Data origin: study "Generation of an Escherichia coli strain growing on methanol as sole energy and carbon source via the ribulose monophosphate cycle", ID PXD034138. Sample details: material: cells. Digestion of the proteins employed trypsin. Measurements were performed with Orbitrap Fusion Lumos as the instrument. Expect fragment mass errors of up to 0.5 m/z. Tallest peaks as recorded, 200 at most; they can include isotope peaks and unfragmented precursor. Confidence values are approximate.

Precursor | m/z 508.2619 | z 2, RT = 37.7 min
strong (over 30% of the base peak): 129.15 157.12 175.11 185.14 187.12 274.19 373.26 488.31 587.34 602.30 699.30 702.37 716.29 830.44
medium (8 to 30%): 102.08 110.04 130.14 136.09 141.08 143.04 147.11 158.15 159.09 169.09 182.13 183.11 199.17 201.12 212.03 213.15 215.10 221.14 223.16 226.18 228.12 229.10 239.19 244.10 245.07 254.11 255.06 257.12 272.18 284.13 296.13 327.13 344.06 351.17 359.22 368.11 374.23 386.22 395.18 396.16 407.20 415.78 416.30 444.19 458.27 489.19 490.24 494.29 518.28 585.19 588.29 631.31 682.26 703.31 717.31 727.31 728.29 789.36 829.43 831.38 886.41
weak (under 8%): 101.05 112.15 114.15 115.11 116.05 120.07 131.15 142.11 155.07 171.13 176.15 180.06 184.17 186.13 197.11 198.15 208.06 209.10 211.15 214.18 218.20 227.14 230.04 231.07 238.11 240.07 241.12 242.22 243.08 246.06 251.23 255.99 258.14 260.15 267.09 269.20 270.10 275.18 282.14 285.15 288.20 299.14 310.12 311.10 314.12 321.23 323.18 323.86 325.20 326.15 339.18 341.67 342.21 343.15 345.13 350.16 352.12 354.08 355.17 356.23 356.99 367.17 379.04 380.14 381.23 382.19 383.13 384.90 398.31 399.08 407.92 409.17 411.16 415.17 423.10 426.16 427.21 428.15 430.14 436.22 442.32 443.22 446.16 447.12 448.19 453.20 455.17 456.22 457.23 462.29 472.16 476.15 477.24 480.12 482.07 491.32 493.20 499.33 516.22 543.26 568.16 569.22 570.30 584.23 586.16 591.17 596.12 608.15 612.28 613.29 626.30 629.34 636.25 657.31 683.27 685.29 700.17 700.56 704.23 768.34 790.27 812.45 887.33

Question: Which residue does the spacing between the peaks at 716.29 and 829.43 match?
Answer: Measured gap 113.14 versus residue mass 113.08: a match to leucine or isoleucine (L/I).

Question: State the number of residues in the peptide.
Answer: Peptide length = 9 residues.

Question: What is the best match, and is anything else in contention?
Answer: EGLNNDVVR
Probability: 99%

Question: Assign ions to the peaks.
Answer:
102.08 → a1
157.12 → y1-H2O
169.09 → b2-H2O
175.11 → y1
187.12 → b2
257.12 → y2-NH3
272.18 → a3
274.19 → y2
282.14 → b3-H2O
373.26 → y3
374.23 → y3 isotope
488.31 → y4
489.19 → y4 isotope
602.30 → y5
716.29 → y6
717.31 → y6 isotope
829.43 → y7
886.41 → y8
887.33 → y8 isotope

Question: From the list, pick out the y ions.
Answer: y1, y2, y3, y4, y5, y6, y7 and y8.

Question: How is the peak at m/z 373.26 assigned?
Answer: The signal at m/z 373.26 corresponds to y3, namely the last 3 residues (VVR), charge 1+.

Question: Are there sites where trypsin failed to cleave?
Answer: No missed sites.